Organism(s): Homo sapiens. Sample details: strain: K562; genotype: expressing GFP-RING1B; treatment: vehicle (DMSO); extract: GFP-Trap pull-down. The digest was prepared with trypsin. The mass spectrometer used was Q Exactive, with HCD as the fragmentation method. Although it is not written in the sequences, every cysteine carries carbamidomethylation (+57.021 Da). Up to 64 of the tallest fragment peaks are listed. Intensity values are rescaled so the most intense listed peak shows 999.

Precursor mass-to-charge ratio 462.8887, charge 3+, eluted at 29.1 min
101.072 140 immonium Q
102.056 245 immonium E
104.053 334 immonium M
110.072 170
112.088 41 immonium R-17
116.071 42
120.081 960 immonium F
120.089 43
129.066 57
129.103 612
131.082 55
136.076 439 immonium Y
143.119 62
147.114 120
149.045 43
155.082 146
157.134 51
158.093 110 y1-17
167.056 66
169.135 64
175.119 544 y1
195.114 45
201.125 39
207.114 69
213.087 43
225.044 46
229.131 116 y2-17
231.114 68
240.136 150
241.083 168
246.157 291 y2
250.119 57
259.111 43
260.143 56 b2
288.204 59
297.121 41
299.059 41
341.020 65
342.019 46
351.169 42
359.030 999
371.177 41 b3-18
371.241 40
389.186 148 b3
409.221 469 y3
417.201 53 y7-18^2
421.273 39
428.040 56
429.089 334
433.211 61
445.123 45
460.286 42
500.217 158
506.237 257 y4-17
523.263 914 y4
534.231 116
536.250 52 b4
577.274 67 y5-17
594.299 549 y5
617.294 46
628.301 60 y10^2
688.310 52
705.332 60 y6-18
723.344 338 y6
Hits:
  MKEFQEANYAR (prob. 99%)
PTMs: none
Chemical formula: C60H91N17O19S
Source protein: Polyhomeotic-like protein 1 (PHC1, P78364)
Protein positions: 842-852
Organism: Homo sapiens